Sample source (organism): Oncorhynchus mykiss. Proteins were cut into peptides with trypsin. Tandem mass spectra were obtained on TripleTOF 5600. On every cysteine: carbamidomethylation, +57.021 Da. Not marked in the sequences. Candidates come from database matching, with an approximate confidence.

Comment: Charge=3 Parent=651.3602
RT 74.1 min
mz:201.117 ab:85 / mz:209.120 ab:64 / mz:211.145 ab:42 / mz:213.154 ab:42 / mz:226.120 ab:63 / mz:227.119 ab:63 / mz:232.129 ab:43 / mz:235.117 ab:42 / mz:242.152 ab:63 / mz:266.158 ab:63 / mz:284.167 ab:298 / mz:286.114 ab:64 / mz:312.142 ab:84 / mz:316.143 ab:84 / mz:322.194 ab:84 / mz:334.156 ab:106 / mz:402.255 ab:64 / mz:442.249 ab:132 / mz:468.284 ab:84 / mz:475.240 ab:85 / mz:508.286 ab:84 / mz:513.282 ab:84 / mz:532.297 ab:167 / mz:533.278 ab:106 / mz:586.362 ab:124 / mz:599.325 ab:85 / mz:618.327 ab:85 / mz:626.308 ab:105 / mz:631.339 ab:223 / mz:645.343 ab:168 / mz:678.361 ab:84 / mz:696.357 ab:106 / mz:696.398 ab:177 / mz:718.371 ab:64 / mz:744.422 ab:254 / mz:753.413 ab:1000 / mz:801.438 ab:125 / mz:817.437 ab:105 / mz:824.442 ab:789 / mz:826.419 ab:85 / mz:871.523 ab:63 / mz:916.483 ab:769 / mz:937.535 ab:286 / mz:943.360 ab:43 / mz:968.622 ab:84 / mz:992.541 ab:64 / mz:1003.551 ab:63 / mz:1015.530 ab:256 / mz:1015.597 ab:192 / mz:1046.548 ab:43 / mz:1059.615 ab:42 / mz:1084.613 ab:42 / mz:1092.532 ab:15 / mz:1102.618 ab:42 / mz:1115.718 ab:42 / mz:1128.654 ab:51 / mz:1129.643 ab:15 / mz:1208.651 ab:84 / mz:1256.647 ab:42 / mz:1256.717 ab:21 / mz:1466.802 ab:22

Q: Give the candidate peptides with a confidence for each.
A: VPSIYAIGDVIAGPMLAHK (0.99)

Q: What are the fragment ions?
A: y2-H2O at 266.158; y2 at 284.167; y4 at 468.284; y5 at 599.325; b6 at 631.339; precursor-H2O³⁺ at 645.343; y6 at 696.398; b7 at 744.422; y7 at 753.413; b8 at 801.438; y8 at 824.442; b9 at 916.483; y9 at 937.535; b10 at 1015.530; y12 at 1208.651